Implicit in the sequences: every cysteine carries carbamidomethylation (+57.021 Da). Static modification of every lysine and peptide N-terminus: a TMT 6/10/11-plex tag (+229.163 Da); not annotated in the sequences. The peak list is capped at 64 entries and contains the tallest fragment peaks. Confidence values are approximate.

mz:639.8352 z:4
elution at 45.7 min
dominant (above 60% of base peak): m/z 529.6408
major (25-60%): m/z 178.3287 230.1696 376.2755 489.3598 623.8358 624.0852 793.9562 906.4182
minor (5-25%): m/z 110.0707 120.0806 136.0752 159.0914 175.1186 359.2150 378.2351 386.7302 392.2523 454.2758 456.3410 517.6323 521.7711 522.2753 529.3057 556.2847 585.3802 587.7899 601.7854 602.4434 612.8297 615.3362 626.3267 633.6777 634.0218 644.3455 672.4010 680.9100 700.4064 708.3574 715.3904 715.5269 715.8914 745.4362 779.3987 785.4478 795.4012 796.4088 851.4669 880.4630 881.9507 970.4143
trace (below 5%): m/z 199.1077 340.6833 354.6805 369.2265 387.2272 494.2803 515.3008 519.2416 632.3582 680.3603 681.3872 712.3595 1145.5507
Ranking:
1. EYWM(ox)DPEGEMKPGRK [secure]
Intensity explained: 56% | Bonds covered: 9 of 14
Peak labels: Imm-Y at 136.0752 | Imm-W at 159.0914 | intact tag at 230.1696 | b1 at 359.2150 | y1 at 376.2755 | y6+++ at 392.2523 | y8+++ at 454.2758 | a2 at 494.2803 | b2 at 522.2753 | y10+++ at 529.6408 | precursor-CH4SO++++ at 623.8358 | precursor-CH4SO++++ M+1 at 624.0852 | y8-NH3++ at 672.4010 | a3 at 680.3603 | y8++ at 680.9100 | b3 at 708.3574 | y9++ at 745.4362 | y10-NH3++ at 785.4478 | y10++ at 793.9562 | y11++ at 851.4669 | b5-CH4SO at 906.4182 | b5 at 970.4143

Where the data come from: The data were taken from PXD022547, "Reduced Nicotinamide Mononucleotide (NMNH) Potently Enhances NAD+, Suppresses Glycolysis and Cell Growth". Sample organism: Homo sapiens. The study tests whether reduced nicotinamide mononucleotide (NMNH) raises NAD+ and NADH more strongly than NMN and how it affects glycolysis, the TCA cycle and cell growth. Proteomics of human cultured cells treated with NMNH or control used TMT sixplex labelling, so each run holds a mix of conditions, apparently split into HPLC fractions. Sample conditions: material: cultured cells. Protease used: trypsin. Acquired on Orbitrap Fusion Lumos with HCD.